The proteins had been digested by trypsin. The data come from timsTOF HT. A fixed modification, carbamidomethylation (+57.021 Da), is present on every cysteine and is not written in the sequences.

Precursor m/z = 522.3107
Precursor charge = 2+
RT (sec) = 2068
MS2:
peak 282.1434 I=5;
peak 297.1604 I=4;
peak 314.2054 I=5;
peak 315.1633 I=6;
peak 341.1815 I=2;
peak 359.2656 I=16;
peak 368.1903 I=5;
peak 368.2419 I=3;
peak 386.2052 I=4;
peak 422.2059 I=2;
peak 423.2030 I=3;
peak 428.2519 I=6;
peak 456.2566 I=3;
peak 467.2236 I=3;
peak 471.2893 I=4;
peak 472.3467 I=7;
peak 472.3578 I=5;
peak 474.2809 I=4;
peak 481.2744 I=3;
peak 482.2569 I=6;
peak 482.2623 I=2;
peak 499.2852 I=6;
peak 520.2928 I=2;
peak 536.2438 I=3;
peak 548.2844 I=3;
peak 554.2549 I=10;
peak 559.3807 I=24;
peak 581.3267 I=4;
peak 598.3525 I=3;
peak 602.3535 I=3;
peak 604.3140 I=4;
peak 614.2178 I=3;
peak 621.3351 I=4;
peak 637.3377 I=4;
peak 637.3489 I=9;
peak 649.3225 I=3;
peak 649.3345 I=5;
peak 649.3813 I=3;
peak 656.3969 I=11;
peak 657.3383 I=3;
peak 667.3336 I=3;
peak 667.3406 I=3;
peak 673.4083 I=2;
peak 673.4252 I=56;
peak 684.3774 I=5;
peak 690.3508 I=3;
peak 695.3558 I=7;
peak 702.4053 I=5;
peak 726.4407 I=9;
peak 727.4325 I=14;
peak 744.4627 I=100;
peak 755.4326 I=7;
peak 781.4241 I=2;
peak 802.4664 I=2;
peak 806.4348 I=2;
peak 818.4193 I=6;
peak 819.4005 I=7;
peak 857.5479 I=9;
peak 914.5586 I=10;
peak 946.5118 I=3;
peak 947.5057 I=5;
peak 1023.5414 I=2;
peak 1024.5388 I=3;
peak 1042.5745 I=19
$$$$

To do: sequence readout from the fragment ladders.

The precursor's neutral mass is 1042.607 Da, given m/z 522.3107 and charge 2+.

The y series goes from the C-terminus, and its starting value is water plus a proton (19.018):
y(n) 359.2656: +340.2478 = a gap that this step does not resolve
y(n) 472.3467: +113.0811 = L/I
y(n) 559.3807: +87.0340 = S
y(n) 673.4252: +114.0445 = N
y(n) 744.4627: +71.0375 = A
y(n) 857.5479: +113.0852 = L/I
y(n) 914.5586: +57.0107 = G
The gap from the last y ion to the whole peptide (MH+) is 129.06, which corresponds to E

These steps get as far as EGLANSL[340.2478], leaving the gaps open. L is written for L/I.

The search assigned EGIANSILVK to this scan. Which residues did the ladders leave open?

340.2478 Da is LVK, whose residues add up to 340.247.
Its calculated mass is 1042.602 Da, and the precursor gives 1042.607.

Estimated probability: 0.99
Identified fragments: 282.1434: b3-H2O; 314.2054: int SIL; 359.2656: y3; 386.2052: int IANS; 428.2519: int NSIL; 467.2236: b5-H2O; 472.3467: y4; 554.2549: b6-H2O; 559.3807: y5; 656.3969: y6-NH3; 667.3406: b7-H2O; 673.4252: y6; 727.4325: y7-NH3; 744.4627: y7; 857.5479: y8; 914.5586: y9